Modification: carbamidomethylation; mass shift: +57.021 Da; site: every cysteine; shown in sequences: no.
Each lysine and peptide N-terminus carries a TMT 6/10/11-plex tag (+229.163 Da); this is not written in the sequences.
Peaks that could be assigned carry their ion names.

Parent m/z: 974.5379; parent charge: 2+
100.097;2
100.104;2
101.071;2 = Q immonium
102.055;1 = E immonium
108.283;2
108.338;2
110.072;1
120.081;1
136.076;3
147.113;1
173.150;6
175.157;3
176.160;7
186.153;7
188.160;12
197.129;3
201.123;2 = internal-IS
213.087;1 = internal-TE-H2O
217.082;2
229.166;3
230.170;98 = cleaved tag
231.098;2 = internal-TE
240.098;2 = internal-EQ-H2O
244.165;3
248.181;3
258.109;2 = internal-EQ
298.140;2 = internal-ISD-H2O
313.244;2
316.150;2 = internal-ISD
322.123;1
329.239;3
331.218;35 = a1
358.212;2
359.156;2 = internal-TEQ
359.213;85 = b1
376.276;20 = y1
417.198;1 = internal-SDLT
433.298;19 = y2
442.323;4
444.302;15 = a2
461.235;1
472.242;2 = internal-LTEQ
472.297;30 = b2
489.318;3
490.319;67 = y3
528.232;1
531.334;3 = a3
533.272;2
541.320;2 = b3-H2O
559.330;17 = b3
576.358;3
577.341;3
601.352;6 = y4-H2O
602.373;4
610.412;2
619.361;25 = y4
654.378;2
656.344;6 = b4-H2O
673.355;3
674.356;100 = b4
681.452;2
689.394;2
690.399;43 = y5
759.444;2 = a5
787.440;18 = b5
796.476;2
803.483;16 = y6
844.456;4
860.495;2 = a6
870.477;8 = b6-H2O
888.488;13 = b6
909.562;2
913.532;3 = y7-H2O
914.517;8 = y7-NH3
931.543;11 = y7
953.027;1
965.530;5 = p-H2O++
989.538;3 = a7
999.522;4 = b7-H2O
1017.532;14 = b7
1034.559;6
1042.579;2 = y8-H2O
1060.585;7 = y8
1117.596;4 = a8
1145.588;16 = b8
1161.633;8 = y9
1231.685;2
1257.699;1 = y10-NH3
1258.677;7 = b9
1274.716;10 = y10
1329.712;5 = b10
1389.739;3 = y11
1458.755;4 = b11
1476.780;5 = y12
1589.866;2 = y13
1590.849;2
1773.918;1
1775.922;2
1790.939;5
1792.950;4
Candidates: {"EISDLTEQIAEGGK": 0.99}
Modified residues: only the fixed ones
Molecular formula: C78[13C]8H144N18[15N]2O30
Monoisotopic mass: 1947.0566 Da
Intensity explained: 85%
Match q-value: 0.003
Observed mass: 1947.061 Da
Peptide ends: one end was not made by the enzyme

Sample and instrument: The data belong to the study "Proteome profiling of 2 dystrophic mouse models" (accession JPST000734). The sample was prepared from Mus musculus. Conditions of this sample: strain: C57BL/6 background; material: tibialis anterior muscle; health: mixed: healthy and Duchenne muscular dystrophy models; multiplexed genotypes: wild type, mdx, mdx52 (3 mice each); fraction: IEF fraction 15. Enzymatic digestion was performed using trypsin. Fragment spectra were generated by HCD and measured on Q Exactive.